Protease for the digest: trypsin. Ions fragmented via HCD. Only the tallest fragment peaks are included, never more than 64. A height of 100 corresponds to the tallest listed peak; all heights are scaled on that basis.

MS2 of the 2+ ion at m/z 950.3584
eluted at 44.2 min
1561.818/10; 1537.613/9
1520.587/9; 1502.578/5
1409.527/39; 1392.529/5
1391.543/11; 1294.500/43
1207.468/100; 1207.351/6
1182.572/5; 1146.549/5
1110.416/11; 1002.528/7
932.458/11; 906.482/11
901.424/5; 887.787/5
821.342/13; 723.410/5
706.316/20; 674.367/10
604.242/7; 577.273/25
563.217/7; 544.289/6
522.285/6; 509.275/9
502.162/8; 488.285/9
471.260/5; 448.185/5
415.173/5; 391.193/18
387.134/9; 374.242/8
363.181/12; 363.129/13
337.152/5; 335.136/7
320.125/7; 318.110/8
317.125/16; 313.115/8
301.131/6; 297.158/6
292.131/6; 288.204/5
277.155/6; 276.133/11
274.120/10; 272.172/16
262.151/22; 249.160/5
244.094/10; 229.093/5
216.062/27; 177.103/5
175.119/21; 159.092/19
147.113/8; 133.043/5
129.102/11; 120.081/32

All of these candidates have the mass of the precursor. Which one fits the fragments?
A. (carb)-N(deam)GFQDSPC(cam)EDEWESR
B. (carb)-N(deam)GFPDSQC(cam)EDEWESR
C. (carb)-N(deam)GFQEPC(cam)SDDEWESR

A, sequence (carb)-N(deam)GFQDSPC(cam)EDEWESR. b and y ions matched: 13 for A, 10 for B and 10 for C.

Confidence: secure
Fragment matches:
- imm F, 120.081
- imm C(cam), 133.043
- imm W, 159.092
- y1, 175.119
- b2, 216.062
- int(QD), 244.094
- y2, 262.151
- int(FQ), 276.133
- a3, 335.136
- b3, 363.129
- int(PC(cam)E), 387.134
- y3, 391.193
- int(GFQD), 448.185
- int(PC(cam)ED), 502.162
- y4, 577.273
- y9 2+, 604.242
- y5, 706.316
- y6, 821.342
- y8, 1110.416
- y9, 1207.468
- y10, 1294.500
- y11, 1409.527